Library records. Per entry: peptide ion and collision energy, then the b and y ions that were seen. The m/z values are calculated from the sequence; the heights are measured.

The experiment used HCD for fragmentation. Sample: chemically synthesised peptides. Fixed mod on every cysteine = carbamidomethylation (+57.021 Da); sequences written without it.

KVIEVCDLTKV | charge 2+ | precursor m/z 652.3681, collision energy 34
118.086	5	y1
228.171	41	b2
246.181	86	y2
341.255	27	b3
347.229	35	y3
365.202	2	b6^2+
417.723	2	y7^2+
460.313	24	y4
470.297	19	b4
529.781	6	b9^2+
569.366	22	b5
575.340	15	y5
593.829	3	b10^2+
729.396	7	b6
735.371	36	y6
834.439	38	y7
844.423	43	b7
957.507	26	b8
963.482	49	y8
1058.555	35	b9
1076.566	100	y9
1175.634	30	y10

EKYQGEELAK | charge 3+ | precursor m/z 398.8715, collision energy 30
147.113	75	y1
166.121	2	y3^2+
218.150	100	y2
258.145	5	b2
323.674	1	y6^2+
331.234	56	y3
460.277	73	y4
533.282	8	y9^2+
589.319	15	y5
606.288	2	b5
646.341	40	y6
735.331	1	b6
774.399	2	y7
937.463	1	y8

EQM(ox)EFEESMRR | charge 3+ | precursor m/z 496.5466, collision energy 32
175.119	23	y1
275.150	24	y4^2+
339.671	32	y5^2+
404.193	60	y6^2+
477.727	100	y7^2+
542.248	94	y8^2+
549.293	3	y4
615.766	58	y9^2+
807.378	2	y6

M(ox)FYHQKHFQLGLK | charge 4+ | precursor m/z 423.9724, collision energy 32
147.113	100	y1
260.197	39	y2
317.218	60	y3
330.153	3	b7^3+
353.218	5	y6^2+
412.572	17	y10^3+
421.748	12	y7^2+
426.197	9	b6^2+
430.302	56	y4
458.174	5	b3
466.926	18	y11^3+
515.949	8	y12^3+
549.825	15	y9^2+
558.361	15	y5
618.354	17	y10^2+
632.290	4	b9^2+
699.886	3	y11^2+
705.429	16	y6
842.488	11	y7

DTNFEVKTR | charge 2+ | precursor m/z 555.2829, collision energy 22
175.119	10	y1
217.082	21	b2
276.167	20	y2
331.125	18	b3
390.224	11	y6^2+
404.262	23	y3
447.246	79	y7^2+
478.193	14	b4
497.769	100	y8^2+
503.330	33	y4
607.236	14	b5
632.373	53	y5
706.304	9	b6
779.441	32	y6
893.484	23	y7
935.447	4	b8

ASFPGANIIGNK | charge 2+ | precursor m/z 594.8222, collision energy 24
147.113	7	y1
159.076	3	b2
306.145	3	b3
318.177	5	y3
431.261	2	y4
442.253	100	y9^2+
515.788	47	y10^2+
729.425	4	y7
786.447	10	y8
883.500	77	y9

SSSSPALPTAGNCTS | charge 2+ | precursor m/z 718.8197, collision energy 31
175.071	12	b2
207.098	32	y2
367.128	20	y3
517.225	18	b6
609.230	8	y6
630.309	11	b7
807.330	100	y8
828.410	6	b9
899.447	8	b10
920.414	14	y9
956.468	8	b11
1070.511	11	b12

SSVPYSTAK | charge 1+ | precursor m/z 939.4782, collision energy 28
218.150	1	y2
319.198	8	y3
371.193	3	b4
406.230	15	y4
569.293	2	y5
666.346	100	y6
722.336	3	b7
765.414	8	y7
793.373	2	b8